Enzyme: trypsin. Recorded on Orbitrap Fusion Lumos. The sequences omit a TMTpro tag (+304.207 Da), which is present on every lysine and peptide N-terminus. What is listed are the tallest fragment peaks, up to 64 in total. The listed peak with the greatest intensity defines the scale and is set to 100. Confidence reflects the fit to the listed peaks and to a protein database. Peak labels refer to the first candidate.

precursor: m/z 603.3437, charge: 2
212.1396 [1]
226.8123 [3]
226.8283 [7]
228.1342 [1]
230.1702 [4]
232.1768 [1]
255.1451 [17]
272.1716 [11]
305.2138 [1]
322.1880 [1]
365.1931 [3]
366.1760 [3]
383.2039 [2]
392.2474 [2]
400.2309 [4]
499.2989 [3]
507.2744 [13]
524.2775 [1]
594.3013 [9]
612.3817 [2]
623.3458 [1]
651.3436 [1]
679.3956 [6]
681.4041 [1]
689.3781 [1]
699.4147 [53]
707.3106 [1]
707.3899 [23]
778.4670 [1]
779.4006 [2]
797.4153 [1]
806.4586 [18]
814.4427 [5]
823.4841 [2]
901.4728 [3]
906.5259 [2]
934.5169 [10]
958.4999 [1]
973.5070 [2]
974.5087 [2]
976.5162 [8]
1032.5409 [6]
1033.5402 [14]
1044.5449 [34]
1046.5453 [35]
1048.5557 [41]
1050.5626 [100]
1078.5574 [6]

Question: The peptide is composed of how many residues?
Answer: A total of 8 residues.

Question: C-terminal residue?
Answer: R (arginine).

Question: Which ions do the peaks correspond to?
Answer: y2 at 272.1716 | y3 at 400.2309 | y4 at 499.2989 | y5 at 612.3817 | y6 at 699.4147 | y7 at 814.4427 | b1 at 392.2474 | b2 at 507.2744 | b3 at 594.3013 | b4 at 707.3899 | b5 at 806.4586 | b6 at 934.5169 | y2-NH3 at 255.1451 | y3-NH3 at 383.2039 | y6-H2O at 681.4041 | y7-NH3 at 797.4153 | b4-H2O at 689.3781 | a4 at 679.3956 | a5 at 778.4670 | a6 at 906.5259 | cleaved tag at 305.2138

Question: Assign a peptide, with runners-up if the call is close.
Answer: SDSIVQPR (confidence 99%)

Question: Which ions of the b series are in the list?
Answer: b1, b2, b3, b4, b5 and b6.

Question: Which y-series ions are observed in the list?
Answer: y2, y3, y4, y5, y6 and y7.

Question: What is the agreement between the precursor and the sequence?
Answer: Theoretical m/z 603.3441; mass error -0.7 ppm.

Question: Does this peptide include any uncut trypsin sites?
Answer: No site was missed.